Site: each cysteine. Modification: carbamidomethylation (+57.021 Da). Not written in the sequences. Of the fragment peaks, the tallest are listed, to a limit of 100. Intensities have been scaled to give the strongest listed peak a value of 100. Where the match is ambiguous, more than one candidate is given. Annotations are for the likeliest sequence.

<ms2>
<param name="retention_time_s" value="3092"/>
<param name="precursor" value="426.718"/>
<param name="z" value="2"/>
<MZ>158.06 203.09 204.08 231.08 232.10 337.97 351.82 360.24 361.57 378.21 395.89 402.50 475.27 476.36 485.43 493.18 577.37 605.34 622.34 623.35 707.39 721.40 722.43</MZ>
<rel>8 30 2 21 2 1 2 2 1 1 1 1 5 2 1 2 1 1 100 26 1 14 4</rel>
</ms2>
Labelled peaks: 622.34 y5, 721.40 y6 +V, 231.08 b2 +MV, 493.18 b4 +FD, 203.09 a2, 623.35 y5 M+1, 722.43 y6 M+1
Suggested sequence: MVFDVNK, very high, 99%
Theoretical neutral mass: 851.4211 Da | Matched intensity: 85% | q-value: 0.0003 | Protein: DUF1410 domain-containing protein (mhp447, Q600K8) | Stretches of unproven order: F3-D4, V5-K7

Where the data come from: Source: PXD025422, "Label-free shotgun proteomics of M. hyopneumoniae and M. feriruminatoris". Species in the dataset: Mesomycoplasma hyopneumoniae 232 and Mycoplasma feriruminatoris. Sample conditions: strain: 232; material: cells; medium: Hayflick medium without glucose with 0.5% sodium pyruvate; time: 48 h growth. Digestion: trypsin. Setup: LTQ Orbitrap Velos, CID. Fragment tolerance: 0.5 m/z.